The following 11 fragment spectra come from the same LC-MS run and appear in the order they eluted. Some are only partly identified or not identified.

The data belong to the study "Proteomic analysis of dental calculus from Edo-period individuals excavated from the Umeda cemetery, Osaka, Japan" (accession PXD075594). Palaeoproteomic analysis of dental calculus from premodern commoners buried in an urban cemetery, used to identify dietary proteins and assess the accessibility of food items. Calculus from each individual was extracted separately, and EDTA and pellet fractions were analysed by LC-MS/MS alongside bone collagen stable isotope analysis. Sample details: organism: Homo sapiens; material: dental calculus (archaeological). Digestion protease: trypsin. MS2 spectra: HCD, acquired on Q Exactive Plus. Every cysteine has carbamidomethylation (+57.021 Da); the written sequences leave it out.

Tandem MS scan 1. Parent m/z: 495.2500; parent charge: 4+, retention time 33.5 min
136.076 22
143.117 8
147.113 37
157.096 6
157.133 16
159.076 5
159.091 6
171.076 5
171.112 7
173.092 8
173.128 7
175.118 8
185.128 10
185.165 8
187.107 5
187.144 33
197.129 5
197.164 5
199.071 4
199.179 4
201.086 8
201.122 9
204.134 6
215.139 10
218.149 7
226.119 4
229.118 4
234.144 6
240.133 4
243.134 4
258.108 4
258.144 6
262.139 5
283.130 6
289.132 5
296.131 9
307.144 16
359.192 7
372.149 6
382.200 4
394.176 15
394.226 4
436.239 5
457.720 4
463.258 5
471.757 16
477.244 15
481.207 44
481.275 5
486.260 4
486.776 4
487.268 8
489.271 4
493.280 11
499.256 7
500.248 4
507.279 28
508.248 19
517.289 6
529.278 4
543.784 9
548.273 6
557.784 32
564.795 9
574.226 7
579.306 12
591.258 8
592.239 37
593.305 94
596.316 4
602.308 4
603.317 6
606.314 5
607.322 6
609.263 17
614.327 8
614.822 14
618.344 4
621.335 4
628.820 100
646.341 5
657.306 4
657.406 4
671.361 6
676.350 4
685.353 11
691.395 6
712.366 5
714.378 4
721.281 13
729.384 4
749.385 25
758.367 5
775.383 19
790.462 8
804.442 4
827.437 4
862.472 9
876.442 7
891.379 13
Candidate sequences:
1) AGN[Deamidated]QRRTETVAAIQSSCK | 55%
2) AGNQ[Deamidated]RRTETVAAIQSSCK | 40%
The site of the modification is ambiguous.
Identified fragments, taking the likeliest candidate: 143.117 (int(VA-CO)); 147.113 (y1); 157.133 (int(AI-CO)); 171.112 (int(VA)); 173.128 (int(TV-CO)); 185.128 (int(AI)); 201.122 (int(TV)); 289.132 (y2-H2O); 296.131 (y5-H2O(2+)); 307.144 (y2); 372.149 (b4); 394.176 (y3); 457.720 (b8(2+)); 481.207 (y4); 508.248 (b9(2+)); 557.784 (b10(2+)); 591.258 (y5-H2O); 592.239 (y5-NH3); 593.305 (b11(2+)); 609.263 (y5); 628.820 (b12(2+)); 676.350 (b13-H2O(2+)); 685.353 (b13(2+)); 749.385 (b14(2+)); 775.383 (y7-H2O)

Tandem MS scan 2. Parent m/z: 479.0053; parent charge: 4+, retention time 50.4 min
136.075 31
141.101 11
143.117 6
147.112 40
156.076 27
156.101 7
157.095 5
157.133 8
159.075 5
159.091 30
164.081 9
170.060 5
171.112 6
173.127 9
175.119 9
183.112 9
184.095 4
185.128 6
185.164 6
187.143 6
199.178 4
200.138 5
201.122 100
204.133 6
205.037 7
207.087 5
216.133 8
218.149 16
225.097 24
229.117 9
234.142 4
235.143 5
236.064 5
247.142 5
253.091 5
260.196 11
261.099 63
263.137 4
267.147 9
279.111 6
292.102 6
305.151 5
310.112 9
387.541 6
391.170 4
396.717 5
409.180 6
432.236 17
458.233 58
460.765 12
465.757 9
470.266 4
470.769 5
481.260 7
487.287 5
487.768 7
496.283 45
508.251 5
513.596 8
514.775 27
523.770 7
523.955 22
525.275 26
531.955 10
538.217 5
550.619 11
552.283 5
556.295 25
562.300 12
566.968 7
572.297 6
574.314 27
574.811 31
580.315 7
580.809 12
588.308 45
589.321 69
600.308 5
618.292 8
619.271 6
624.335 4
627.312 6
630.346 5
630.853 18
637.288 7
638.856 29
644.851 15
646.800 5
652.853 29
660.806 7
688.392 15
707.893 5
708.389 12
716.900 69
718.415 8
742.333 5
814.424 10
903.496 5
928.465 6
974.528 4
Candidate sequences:
1) DLN[Deamidated]HGVVWASSRTRVSK | 95%
Identified fragments: 147.112 (y1); 157.095 (int(GV)); 159.075 (int(AS)); 159.091 (W immonium); 201.122 (a2); 216.133 (y2-H2O); 225.097 (int(N[Deamidated]H-CO)); 229.117 (b2); 234.142 (y2); 253.091 (int(N[Deamidated]H)); 261.099 (b5-NH3(2+)); 310.112 (int(N[Deamidated]HG)); 409.180 (int(N[Deamidated]HGV)); 460.765 (y8(2+)); 487.768 (y9-NH3(2+)); 496.283 (y9(2+)); 523.955 (y14(3+)); 538.217 (b5); 562.300 (y15(3+)); 580.315 (y10-H2O(2+)); 580.809 (y10-NH3(2+)); 589.321 (y10(2+)); 630.346 (y11-NH3(2+)); 637.288 (b6); 638.856 (y11(2+)); 688.392 (y12(2+)); 707.893 (y13-H2O(2+)); 708.389 (y13-NH3(2+)); 716.900 (y13(2+)); 903.496 (y8-NH3); 974.528 (y9-NH3)

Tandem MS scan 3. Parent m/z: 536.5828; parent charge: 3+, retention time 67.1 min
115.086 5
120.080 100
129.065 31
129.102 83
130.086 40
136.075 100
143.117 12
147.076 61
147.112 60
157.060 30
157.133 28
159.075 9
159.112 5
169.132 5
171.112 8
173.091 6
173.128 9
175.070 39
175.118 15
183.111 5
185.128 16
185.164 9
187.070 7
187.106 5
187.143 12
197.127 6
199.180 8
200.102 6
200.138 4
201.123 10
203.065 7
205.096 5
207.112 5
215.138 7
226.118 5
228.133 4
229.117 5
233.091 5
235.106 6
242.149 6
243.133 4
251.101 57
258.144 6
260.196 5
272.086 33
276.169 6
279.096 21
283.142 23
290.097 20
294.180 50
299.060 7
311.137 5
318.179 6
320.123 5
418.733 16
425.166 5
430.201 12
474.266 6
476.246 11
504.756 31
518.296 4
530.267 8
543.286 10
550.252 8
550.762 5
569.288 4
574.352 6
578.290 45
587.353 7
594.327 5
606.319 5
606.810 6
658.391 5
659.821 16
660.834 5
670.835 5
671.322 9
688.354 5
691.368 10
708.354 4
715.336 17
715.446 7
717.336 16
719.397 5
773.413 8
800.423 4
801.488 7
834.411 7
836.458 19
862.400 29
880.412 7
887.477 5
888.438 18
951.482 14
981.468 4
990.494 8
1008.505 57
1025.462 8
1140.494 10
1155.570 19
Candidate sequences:
1) SSDYFGN[Deamidated]GRVTEFK | 99%
Identified fragments: 120.080 (F immonium); 129.102 (y1-H2O); 130.086 (y1-NH3); 136.075 (Y immonium); 147.076 (a2); 147.112 (y1); 157.060 (b2-H2O); 173.128 (int(VT-CO)); 175.070 (b2); 183.111 (int(VT-H2O)); 201.123 (int(VT)); 203.065 (int(SD)); 205.096 (int(FG)); 251.101 (int(DY-CO)); 272.086 (b3-H2O); 276.169 (y2-H2O); 279.096 (int(DY)); 283.142 (int(YF-CO)); 290.097 (b3); 294.180 (y2); 311.137 (int(YF)); 320.123 (int(FGN[Deamidated])); 418.733 (y7(2+)); 476.246 (y8(2+)); 504.756 (y9(2+)); 569.288 (y10-H2O(2+)); 578.290 (y10(2+)); 659.821 (y11(2+)); 717.336 (y12(2+)); 836.458 (y7); 951.482 (y8); 990.494 (y9-H2O); 1008.505 (y9); 1155.570 (y10)

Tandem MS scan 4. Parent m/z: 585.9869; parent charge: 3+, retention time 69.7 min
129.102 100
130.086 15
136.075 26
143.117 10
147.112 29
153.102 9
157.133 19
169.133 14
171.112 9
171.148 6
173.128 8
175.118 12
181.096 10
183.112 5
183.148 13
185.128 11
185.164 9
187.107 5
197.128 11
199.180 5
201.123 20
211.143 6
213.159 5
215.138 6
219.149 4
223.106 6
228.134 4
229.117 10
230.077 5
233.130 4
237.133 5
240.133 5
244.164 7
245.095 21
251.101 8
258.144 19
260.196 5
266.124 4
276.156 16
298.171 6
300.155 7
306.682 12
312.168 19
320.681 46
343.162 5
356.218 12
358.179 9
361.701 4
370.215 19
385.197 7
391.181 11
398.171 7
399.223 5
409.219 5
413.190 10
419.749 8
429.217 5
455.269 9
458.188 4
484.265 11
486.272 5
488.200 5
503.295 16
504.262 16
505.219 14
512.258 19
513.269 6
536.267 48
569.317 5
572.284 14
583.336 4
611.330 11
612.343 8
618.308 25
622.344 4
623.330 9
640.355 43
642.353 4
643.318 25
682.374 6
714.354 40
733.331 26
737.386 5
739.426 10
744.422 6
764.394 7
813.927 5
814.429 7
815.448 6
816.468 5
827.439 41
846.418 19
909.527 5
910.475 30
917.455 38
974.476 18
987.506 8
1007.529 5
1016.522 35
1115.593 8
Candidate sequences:
1) KVFGAHVVAIDINDEK as its M+1 isotope | 99%
Identified fragments: 129.102 (y1-H2O); 130.086 (y1-NH3); 147.112 (y1); 211.143 (b2-NH3); 258.144 (y2-H2O); 266.124 (int(GAH)); 276.156 (y2); 300.155 (int(AID)); 312.168 (b6-NH3(2+)); 320.681 (b6(2+)); 343.162 (int(DIN)); 361.701 (b7-NH3(2+)); 370.215 (b7(2+)); 391.181 (y3); 399.223 (int(VAID)); 413.190 (int(FGAH)); 419.749 (b8(2+)); 455.269 (b9(2+)); 458.188 (int(DIND)); 486.272 (b5-NH3); 488.200 (y4-NH3); 503.295 (b5); 505.219 (y4); 569.317 (b11(2+)); 618.308 (y5); 622.344 (b6-H2O); 623.330 (b6-NH3); 640.355 (b6); 733.331 (y6); 739.426 (b7); 764.394 (y14(2+)); 813.927 (y15(2+)); 814.429 (y15(2+) isotope); 846.418 (y7); 909.527 (b9); 917.455 (y8); 1016.522 (y9); 1115.593 (y10)

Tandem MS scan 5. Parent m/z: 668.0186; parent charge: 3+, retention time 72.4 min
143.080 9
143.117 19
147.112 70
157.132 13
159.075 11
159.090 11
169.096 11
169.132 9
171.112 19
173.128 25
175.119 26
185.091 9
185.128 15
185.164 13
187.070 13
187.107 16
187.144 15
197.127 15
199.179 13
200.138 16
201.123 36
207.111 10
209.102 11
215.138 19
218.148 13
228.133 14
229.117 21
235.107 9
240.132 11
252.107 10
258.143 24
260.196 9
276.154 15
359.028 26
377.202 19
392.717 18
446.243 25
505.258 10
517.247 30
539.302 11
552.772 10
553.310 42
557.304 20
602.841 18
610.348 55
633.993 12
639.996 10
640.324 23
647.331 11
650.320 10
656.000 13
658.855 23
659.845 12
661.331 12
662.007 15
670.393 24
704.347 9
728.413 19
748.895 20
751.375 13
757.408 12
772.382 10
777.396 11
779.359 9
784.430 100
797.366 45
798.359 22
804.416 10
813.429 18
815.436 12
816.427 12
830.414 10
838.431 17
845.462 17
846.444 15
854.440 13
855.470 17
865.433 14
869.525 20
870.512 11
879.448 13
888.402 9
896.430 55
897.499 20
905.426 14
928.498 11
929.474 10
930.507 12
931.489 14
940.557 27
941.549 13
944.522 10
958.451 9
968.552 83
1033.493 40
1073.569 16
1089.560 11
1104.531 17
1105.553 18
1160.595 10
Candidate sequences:
1) ERGITINIAHVEYQTEK as its M+1 isotope | 99%
Identified fragments: 143.117 (int(GI-CO)); 147.112 (y1); 157.132 (int(IA-CO)); 171.112 (int(GI)); 185.128 (int(IA)); 187.144 (int(IT-CO)); 197.127 (int(IT-H2O)); 200.138 (int(IN-CO)); 201.123 (int(VE-CO)); 209.102 (int(AH)); 215.138 (int(IT)); 228.133 (int(IN)); 229.117 (int(VE)); 258.143 (y2-H2O); 276.154 (y2); 377.202 (y3); 392.717 (b7(2+)); 505.258 (y4); 517.247 (y8(2+)); 552.772 (y9(2+)); 553.310 (b10(2+)); 557.304 (b5); 602.841 (b11(2+)); 650.320 (y5-H2O); 658.855 (b12-NH3(2+)); 662.007 (precursor-NH3(3+)); 670.393 (b6); 748.895 (b13(2+)); 779.359 (y6-H2O); 784.430 (b7); 797.366 (y6); 804.416 (b14-NH3(2+)); 854.440 (b15-H2O(2+)); 896.430 (y7); 940.557 (a9); 968.552 (b9); 1033.493 (y8); 1104.531 (y9)

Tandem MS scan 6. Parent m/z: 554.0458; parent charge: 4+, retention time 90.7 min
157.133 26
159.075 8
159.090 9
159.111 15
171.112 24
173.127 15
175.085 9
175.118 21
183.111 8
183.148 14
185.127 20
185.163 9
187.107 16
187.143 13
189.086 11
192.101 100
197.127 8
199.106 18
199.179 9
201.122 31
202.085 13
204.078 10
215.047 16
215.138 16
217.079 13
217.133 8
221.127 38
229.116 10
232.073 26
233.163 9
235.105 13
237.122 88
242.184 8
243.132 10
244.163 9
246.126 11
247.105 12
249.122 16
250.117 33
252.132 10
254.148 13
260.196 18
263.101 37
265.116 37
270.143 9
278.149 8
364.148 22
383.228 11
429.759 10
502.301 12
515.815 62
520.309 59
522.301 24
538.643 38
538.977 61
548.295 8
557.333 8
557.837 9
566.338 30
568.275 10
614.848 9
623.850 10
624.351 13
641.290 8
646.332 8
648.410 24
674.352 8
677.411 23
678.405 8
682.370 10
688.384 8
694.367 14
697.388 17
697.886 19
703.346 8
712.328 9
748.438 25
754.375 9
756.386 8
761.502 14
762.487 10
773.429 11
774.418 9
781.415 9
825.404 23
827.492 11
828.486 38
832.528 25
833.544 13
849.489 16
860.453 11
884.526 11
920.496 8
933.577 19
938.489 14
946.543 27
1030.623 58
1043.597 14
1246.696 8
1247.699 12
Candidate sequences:
1) ACLASVTTHDLPPTAGFLRGK as its M+1 isotope | 90%
Identified fragments: 187.107 (y2-NH3); 204.078 (a2); 232.073 (b2); 522.301 (y10(2+)); 677.411 (y6); 703.346 (b7); 748.438 (y7); 849.489 (y8); 946.543 (y9); 1043.597 (y10)

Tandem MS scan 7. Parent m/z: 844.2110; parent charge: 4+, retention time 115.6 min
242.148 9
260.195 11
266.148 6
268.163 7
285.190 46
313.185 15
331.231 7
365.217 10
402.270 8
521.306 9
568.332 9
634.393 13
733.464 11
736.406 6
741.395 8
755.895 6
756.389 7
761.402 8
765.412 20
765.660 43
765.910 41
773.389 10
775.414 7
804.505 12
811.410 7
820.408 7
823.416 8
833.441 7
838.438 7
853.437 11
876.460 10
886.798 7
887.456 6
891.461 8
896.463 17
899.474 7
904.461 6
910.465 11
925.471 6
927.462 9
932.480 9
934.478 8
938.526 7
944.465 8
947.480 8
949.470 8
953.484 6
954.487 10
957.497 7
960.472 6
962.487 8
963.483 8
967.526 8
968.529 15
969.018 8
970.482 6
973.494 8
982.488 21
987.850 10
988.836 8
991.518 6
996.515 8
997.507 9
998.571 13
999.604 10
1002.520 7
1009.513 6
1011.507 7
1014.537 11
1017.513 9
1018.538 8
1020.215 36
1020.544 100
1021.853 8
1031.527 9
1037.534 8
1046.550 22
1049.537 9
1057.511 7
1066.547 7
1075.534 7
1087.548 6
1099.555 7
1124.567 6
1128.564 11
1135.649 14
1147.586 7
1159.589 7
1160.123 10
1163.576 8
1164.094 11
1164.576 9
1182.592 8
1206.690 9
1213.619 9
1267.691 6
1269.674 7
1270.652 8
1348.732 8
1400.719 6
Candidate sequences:
1) AAGLPPAVGVLVAYKGDGADAEAAAHNAALQVAALK as its M+3 isotope | 90%
Identified fragments: 242.148 (int(AGL)); 260.195 (y2); 266.148 (int(PPA)); 268.163 (int(GLP)); 285.190 (a4); 313.185 (b4); 331.231 (y3); 365.217 (int(GLPP)); 402.270 (y4); 521.306 (int(PPAVGV)); 568.332 (y11(2+)); 765.910 (y16-H2O(2+)); 853.437 (b28(3+)); 887.456 (y19-H2O(2+)); 896.463 (y19(2+)); 957.497 (b31(3+)); 973.494 (y21-H2O(2+)); 982.488 (y21(2+)); 987.850 (y31(3+)); 1020.215 (y32(3+)); 1020.544 (y32(3+) isotope); 1037.534 (y22-H2O(2+)); 1046.550 (y22(2+)); 1135.649 (y11); 1163.576 (y24(2+)); 1206.690 (y12); 1269.674 (y26(2+)); 1270.652 (b28-H2O(2+))

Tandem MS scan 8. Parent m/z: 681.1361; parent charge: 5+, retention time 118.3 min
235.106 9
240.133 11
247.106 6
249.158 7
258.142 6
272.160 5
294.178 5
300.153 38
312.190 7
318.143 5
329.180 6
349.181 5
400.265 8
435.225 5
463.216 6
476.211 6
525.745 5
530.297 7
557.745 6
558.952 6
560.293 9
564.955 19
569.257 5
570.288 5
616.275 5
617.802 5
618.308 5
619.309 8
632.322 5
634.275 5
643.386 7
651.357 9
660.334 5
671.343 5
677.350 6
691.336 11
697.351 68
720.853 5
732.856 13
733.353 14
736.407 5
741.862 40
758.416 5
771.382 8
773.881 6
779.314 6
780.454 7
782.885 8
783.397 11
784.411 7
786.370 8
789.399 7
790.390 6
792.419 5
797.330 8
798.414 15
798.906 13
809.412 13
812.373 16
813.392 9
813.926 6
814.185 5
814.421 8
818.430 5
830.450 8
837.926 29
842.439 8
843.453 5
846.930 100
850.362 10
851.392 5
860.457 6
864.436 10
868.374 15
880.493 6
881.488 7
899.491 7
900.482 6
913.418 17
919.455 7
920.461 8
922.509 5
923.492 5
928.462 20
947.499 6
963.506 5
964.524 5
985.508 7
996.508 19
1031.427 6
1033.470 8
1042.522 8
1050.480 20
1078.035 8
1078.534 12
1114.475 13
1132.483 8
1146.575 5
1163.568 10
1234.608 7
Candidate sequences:
1) GSLAM[Oxidation]SAYAYTIADLYPITFALHTDHCPRK as its M+2 isotope | 99%
Identified fragments: 235.106 (int(AY)); 240.133 (b3-H2O); 258.142 (b3); 272.160 (int(SLA)); 294.178 (int(PIT-H2O)); 300.153 (int(IAD)); 312.190 (int(PIT)); 329.180 (b4); 349.181 (y5(2+)); 400.265 (y3); 463.216 (int(ADLY)); 476.211 (b5); 525.745 (y8(2+)); 530.297 (int(PITFA)); 560.293 (y4); 564.955 (y14(3+)); 570.288 (b7-CH4SO); 616.275 (b7-H2O); 617.802 (y10(2+)); 618.308 (y10(2+) isotope); 619.309 (y15(3+)); 634.275 (b7); 691.336 (y11(2+)); 697.351 (y5); 732.856 (y12-H2O(2+)); 733.353 (y12-NH3(2+)); 741.862 (y12(2+)); 789.399 (y13-H2O(2+)); 790.390 (y20(3+)); 797.330 (b8); 798.414 (y13(2+)); 812.373 (y6); 837.926 (y14-H2O(2+)); 846.930 (y14(2+)); 850.362 (b9-H2O); 868.374 (b9); 913.418 (y7); 919.455 (y15-H2O(2+)); 928.462 (y15(2+)); 1031.427 (b10); 1033.470 (y8-NH3); 1042.522 (y17(2+)); 1050.480 (y8); 1078.035 (y18(2+)); 1078.534 (y18(2+) isotope); 1114.475 (b11-H2O); 1132.483 (b11); 1163.568 (y9); 1234.608 (y10)

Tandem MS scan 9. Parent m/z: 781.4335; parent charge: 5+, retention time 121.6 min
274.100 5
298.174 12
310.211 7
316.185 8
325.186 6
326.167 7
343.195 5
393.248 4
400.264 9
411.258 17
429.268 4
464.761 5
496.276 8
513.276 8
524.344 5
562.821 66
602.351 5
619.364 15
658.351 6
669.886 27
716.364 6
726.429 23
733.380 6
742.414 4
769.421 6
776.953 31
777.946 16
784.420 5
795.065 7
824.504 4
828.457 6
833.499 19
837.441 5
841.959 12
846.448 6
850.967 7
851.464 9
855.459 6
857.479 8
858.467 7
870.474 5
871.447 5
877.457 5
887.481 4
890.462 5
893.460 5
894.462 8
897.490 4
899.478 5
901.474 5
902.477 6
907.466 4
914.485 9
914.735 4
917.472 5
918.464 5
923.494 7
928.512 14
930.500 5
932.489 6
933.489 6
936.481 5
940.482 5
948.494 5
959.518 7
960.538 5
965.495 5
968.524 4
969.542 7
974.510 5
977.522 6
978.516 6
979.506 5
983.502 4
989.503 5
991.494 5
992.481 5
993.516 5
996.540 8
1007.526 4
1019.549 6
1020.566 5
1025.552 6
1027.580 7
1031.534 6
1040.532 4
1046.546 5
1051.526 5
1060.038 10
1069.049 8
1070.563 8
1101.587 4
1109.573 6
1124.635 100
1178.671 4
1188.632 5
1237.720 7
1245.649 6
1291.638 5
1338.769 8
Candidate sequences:
1) QLTLGYGLALDQISARYTDGVLTLTIPVAEEAKPRK as its M+2 isotope | 85%
2) other | 15%
Identified fragments: 274.100 (int(TDG)); 298.174 (int(TLT-H2O)); 310.211 (int(IPV)); 316.185 (int(TLT)); 325.186 (b3-H2O); 326.167 (b3-NH3); 343.195 (b3); 400.264 (y3); 411.258 (int(TIPV)); 429.268 (int(LTLT)); 464.761 (y8(2+)); 496.276 (b5-NH3); 562.821 (y10(2+)); 619.364 (y11(2+)); 658.351 (b6-H2O); 669.886 (y12(2+)); 716.364 (b7-NH3); 726.429 (y13(2+)); 733.380 (b7); 776.953 (y14(2+)); 828.457 (b8-H2O); 833.499 (y15(2+)); 841.959 (b16-H2O(2+)); 850.967 (b16(2+)); 851.464 (b16(2+) isotope); 857.479 (y7); 923.494 (b17-H2O(2+)); 928.512 (y8); 932.489 (b17(2+)); 960.538 (y18-NH3(2+)); 974.510 (b18-NH3(2+)); 1027.580 (y9); 1031.534 (b19-H2O(2+)); 1040.532 (b19(2+)); 1060.038 (b20-H2O(2+)); 1069.049 (b20(2+)); 1109.573 (b21-H2O(2+)); 1124.635 (y10); 1237.720 (y11); 1338.769 (y12)

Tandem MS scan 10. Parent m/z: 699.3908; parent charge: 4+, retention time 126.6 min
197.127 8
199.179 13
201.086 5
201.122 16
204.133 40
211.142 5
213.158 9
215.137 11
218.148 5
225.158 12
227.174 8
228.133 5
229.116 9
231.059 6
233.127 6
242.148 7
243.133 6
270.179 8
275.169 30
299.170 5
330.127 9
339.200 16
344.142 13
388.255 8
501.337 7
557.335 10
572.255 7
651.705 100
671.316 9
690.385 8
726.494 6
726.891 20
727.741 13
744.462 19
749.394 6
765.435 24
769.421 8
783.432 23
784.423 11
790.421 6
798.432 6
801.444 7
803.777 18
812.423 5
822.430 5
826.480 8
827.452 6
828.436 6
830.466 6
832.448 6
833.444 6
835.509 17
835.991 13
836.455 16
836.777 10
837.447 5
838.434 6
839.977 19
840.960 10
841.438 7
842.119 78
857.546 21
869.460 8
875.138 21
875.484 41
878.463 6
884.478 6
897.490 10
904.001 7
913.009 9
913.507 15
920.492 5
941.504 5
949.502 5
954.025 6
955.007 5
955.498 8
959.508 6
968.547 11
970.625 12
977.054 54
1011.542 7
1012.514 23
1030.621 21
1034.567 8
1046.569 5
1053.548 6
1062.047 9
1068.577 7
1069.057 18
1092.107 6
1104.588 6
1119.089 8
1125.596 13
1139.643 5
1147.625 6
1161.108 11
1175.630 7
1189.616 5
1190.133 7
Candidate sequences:
1) GLVDDIIDPADTRREIALSLELLAGK as its M+1 isotope | 90%
Identified fragments: 204.133 (y2); 242.148 (int(LAG)); 270.179 (b3); 275.169 (y3); 330.127 (int(VDD)); 344.142 (int(DDI)); 388.255 (y4); 501.337 (y5); 557.335 (y15(3+)); 651.705 (y18(3+)); 727.741 (y20(3+)); 765.435 (y21(3+)); 803.777 (y22(3+)); 842.119 (y23(3+)); 875.138 (y24(3+)); 968.547 (y18-NH3(2+)); 977.054 (y18(2+)); 1034.567 (y19(2+))

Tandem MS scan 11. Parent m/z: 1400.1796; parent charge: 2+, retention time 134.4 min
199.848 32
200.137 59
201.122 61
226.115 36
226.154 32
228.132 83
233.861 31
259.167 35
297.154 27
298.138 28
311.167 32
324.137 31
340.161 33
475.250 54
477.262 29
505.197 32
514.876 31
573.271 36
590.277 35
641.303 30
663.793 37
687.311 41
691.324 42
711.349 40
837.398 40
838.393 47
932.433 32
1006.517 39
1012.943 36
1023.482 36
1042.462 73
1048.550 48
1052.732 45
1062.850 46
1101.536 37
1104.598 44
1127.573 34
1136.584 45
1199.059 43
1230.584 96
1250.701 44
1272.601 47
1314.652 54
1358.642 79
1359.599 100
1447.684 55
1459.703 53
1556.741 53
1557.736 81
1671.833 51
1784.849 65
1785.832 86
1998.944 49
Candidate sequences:
1) NLTWGDLDVDIVVESTGFFTDAN[Deamidated]AAK | 90%
Identified fragments: 200.137 (a2); 201.122 (y2-NH3); 228.132 (b2); 311.167 (b3-H2O); 475.250 (y5); 590.277 (y6); 687.311 (b6); 691.324 (y7); 838.393 (y8); 1359.599 (y13); 1557.736 (y15); 1785.832 (y17)